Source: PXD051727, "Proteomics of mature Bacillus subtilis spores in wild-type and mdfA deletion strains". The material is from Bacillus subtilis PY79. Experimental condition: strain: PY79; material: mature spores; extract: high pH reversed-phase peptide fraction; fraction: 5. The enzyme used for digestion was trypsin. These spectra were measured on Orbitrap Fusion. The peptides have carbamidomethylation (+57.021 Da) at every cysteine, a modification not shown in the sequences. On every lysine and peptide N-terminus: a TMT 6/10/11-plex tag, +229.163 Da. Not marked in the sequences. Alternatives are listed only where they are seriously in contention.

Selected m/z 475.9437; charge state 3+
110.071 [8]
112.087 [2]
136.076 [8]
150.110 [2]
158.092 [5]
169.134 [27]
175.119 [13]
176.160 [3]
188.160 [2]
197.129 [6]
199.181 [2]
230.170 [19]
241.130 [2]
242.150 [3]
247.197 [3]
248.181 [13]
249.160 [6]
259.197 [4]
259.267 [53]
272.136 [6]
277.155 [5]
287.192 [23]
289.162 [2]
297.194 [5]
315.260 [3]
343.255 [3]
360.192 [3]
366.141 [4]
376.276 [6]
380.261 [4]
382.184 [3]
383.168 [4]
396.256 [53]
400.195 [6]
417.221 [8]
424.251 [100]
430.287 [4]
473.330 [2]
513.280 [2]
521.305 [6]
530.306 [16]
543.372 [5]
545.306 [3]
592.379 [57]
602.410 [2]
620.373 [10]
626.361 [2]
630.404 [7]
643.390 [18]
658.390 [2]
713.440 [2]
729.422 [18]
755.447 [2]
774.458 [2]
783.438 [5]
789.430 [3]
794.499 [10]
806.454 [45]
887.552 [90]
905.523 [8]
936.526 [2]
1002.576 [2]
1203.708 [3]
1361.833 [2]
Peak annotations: 110.071 [imm H], 112.087 [imm R-NH3], 136.076 [imm Y], 158.092 [y_1-NH3], 169.134 [int(PV-CO)], 175.119 [y_1], 197.129 [int(PV)], 230.170 [cleaved tag], 242.150 [int(IQ)], 249.160 [int(YL-CO)], 259.197 [a_1], 272.136 [y_2-NH3], 277.155 [int(YL)], 287.192 [b_1], 289.162 [y_2], 360.192 [int(PVY)], 396.256 [a_2], 400.195 [y_3-NH3], 417.221 [y_3], 424.251 [b_2], 513.280 [y_4-NH3], 521.305 [b_3], 530.306 [y_4], 592.379 [a_4], 620.373 [b_4], 626.361 [b_9++], 643.390 [y_5], 755.447 [a_5], 783.438 [b_5], 789.430 [y_6-NH3], 806.454 [y_6], 905.523 [y_7], 1002.576 [y_8]
Top candidate: GHPVYLIQNR (99%)
Molecular formula: C62[13C]4H105N18[15N]O16 | Theoretical neutral mass: 1424.8091 Da | Mass error: +0.1 ppm | Share of listed intensity explained: 64% | Protein: Sporulation protein YpeB (ypeB, P38490) | Position in protein: 276-285 | Neutral mass: 1424.809 Da | Stretches of unproven order: none